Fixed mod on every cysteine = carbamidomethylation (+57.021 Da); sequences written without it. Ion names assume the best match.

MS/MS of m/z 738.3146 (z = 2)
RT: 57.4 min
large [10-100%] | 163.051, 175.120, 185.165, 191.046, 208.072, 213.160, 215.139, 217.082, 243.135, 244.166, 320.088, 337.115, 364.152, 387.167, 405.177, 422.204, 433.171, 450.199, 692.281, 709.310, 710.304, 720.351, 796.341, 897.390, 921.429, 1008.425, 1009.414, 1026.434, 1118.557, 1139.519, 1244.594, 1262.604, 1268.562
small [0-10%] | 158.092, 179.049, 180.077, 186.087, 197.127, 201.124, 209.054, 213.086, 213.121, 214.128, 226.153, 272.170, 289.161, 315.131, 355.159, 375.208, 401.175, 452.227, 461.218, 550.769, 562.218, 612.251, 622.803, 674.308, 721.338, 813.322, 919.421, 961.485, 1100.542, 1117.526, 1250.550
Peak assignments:
175.120  y1 +R
289.161  y2 +N
452.227  y3 +Y
612.251  y4 +C
709.310  y5 +P
796.341  y6 +S
897.390  y7 +T
1026.434  y8 +E
1139.519  y9 +I
186.087  b2 +QG
337.115  b3 +E[Cation:Na]
450.199  b4 +I
692.281  y5-NH3
1008.425  y8-H2O
1009.414  y8-NH3
320.088  b3-NH3
433.171  b4-NH3
562.218  b5-NH3
158.092  a2
422.204  a4
209.054  int(GE[Cation:Na])
215.139  int(IE-CO)
243.135  int(IE)
Best match: QGEIETSPCYNR, carrying a sodium ion in place of a proton (+21.982 Da) at an undetermined site (very likely, 90%)
Protein match: Immulectin (692630, Q7Z1E5); Location: 131-142

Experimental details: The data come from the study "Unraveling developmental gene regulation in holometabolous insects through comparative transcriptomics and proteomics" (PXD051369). Sample origin: Bombyx mori. Sample conditions: material: whole animal; time: pupa, day 3 post-pupation; stage: pupa. Enzyme: trypsin. Data were collected with HCD fragmentation on Orbitrap Exploris 480.